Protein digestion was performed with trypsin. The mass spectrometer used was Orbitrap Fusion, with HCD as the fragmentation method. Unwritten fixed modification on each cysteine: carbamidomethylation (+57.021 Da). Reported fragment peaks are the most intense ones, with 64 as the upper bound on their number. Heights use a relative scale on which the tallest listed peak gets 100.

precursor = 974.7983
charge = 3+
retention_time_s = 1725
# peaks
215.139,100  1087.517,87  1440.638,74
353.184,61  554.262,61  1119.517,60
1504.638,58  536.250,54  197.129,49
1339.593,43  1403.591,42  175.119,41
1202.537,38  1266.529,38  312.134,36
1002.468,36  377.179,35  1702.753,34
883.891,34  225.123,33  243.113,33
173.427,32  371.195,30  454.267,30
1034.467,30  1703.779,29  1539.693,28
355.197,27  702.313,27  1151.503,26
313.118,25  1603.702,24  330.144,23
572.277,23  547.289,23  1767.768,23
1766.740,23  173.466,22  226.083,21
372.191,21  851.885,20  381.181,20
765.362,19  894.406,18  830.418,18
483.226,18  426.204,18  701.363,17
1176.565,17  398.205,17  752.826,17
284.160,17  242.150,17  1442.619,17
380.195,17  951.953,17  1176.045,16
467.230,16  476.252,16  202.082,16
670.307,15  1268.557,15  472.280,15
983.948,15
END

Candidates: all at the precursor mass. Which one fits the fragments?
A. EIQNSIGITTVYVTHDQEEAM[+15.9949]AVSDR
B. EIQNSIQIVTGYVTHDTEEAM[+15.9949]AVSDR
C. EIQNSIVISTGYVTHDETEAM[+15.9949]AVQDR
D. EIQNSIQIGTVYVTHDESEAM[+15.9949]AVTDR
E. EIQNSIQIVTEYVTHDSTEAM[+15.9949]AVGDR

Option A: EIQNSIGITTVYVTHDQEEAM[+15.9949]AVSDR.

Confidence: 0.99
Annotation:
175.119 → y1+
202.082 → int. NS
215.139 → a2+
225.123 → b2-H2O+
242.150 → int. IQ
312.134 → int. QNS-H2O
330.144 → int. QNS
353.184 → b3-H2O+
371.195 → b3+
372.191 → int. NSIG
377.179 → y3+
467.230 → b4-H2O+
476.252 → y4+
547.289 → y5+
554.262 → b5-H2O+
572.277 → b5+
701.363 → y7-CH4SO+
752.826 → y13++
765.362 → y7+
851.885 → y15-CH4SO++
883.891 → y15++
894.406 → y8+
951.953 → y17-CH4SO++
983.948 → y17++
1002.468 → y18-CH4SO++
1034.467 → y18++
1119.517 → y20++
1151.503 → y10+
1176.045 → y21++
1202.537 → y11-CH4SO+
1266.529 → y11+
1339.593 → y12-CH4SO+
1403.591 → y12+
1440.638 → y13-CH4SO+
1504.638 → y13+
1603.702 → y14+
1766.740 → y15+